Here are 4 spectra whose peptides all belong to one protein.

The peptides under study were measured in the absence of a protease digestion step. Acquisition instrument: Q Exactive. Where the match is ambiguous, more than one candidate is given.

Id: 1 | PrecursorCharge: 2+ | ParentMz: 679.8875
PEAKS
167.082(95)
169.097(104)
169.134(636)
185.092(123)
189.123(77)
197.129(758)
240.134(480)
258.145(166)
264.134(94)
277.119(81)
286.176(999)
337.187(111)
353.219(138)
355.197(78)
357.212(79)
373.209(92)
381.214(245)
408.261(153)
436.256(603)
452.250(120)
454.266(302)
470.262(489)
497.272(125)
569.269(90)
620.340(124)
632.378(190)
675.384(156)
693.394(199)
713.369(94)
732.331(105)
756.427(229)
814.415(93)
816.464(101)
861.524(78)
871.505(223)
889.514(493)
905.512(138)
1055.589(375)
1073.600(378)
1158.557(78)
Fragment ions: 189.123 [y2], 286.176 [y3], 373.209 [y4], 470.262 [y5], 905.512 [y10], 258.145 [b2], 355.197 [b3], 454.266 [b4], 693.394 [b7], 889.514 [b9], 1073.600 [b11], 452.250 [y5-H2O], 240.134 [b2-H2O], 337.187 [b3-H2O], 436.256 [b4-H2O], 675.384 [b7-H2O], 871.505 [b9-H2O], 1055.589 [b11-H2O], 861.524 [a9], 167.082 [PS-H2O internal], 169.097 [PA internal], 169.134 [PV-CO internal], 185.092 [PS internal], 197.129 [PV internal], 381.214 [PVPS internal]
Ranking:
* EKPVPAAPVPSPVA (confidence 99%)

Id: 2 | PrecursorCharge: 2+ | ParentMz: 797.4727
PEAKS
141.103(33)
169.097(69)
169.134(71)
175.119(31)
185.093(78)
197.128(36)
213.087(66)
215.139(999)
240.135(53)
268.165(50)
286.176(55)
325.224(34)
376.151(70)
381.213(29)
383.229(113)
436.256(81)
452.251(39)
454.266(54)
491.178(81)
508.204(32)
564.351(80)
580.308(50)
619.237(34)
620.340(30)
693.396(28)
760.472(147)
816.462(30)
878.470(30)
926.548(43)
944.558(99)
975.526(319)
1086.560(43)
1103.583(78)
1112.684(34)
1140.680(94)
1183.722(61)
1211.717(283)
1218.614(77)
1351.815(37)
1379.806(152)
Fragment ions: 215.139 [y2], 286.176 [y3], 383.229 [y4], 454.266 [y5], 325.224 [b3], 564.351 [b6], 760.472 [b8], 944.558 [b10], 1140.680 [b12], 1211.717 [b13], 1379.806 [b15], 197.128 [y2-H2O], 268.165 [y3-H2O], 816.462 [y9-H2O], 926.548 [b10-H2O], 1112.684 [a12], 1183.722 [a13], 1351.815 [a15], 141.103 [PA-CO internal], 169.097 [PA internal], 185.093 [PS internal], 240.135 [PAA internal], 381.213 [PVPS internal], 436.256 [PVPAA internal], 452.251 [PSPVA internal]
Ranking:
* KPVPAAPVPSPVAPAPV (confidence 99%)

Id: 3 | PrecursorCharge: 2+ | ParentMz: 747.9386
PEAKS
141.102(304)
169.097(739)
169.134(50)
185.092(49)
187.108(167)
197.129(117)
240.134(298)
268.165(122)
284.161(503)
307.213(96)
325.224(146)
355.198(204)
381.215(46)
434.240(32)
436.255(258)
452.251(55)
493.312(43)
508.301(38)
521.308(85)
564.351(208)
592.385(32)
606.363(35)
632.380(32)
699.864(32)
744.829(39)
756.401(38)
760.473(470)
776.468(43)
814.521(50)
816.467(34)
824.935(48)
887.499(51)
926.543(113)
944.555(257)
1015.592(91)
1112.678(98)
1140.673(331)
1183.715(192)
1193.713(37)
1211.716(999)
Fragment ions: 187.108 [y2], 284.161 [y3], 355.198 [y4], 325.224 [b3], 493.312 [b5], 564.351 [b6], 760.473 [b8], 944.555 [b10], 521.308 [b11^2], 1140.673 [b12], 1211.716 [b13], 606.363 [b13^2], 169.097 [y2-H2O], 816.467 [y9-H2O], 307.213 [b3-H2O], 926.543 [b10-H2O], 1193.713 [b13-H2O], 1112.678 [a12], 1183.715 [a13], 169.134 [PV-CO internal], 185.092 [PS internal], 197.129 [PV internal], 240.134 [PAA internal], 268.165 [VPA internal], 381.215 [PVPS internal], 436.255 [PVPAA internal], 452.251 [PSPVA internal]
Ranking:
* KPVPAAPVPSPVAPAP (confidence 99%)

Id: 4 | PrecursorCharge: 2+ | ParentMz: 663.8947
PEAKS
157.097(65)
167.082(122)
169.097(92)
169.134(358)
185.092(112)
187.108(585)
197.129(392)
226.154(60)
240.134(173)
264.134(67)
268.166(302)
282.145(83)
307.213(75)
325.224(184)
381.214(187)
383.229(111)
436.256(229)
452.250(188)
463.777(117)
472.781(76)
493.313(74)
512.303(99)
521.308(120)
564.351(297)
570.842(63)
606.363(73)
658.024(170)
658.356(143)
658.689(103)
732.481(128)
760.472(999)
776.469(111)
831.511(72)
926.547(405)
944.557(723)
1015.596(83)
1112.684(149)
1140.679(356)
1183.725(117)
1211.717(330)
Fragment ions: 187.108 [y2], 383.229 [y4], 226.154 [b2], 325.224 [b3], 493.313 [b5], 564.351 [b6], 760.472 [b8], 944.557 [b10], 472.781 [b10^2], 521.308 [b11^2], 1140.679 [b12], 570.842 [b12^2], 1211.717 [b13], 606.363 [b13^2], 169.097 [y2-H2O], 268.166 [y3-H2O], 452.250 [y5-H2O], 307.213 [b3-H2O], 926.547 [b10-H2O], 463.777 [b10-H2O^2], 512.303 [b11-H2O^2], 732.481 [a8], 1112.684 [a12], 1183.725 [a13], 157.097 [PS-CO internal], 167.082 [PS-H2O internal], 169.134 [PV-CO internal], 185.092 [PS internal], 197.129 [PV internal], 240.134 [PAA internal], 264.134 [PSP-H2O internal], 282.145 [PSP internal], 381.214 [PVPS internal], 436.256 [PVPAA internal]
Ranking:
* KPVPAAPVPSPVAP (confidence 99%)

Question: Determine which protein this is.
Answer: Jupiter microtubule associated homolog 1 (Jpt1, P97825, Mus musculus).

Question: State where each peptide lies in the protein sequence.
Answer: EKPVPAAPVPSPVA (121-134), KPVPAAPVPSPVAP (122-135), KPVPAAPVPSPVAPAP (122-137), KPVPAAPVPSPVAPAPV (122-138).

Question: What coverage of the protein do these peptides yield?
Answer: Coverage: 18 of 154 residues, 12%.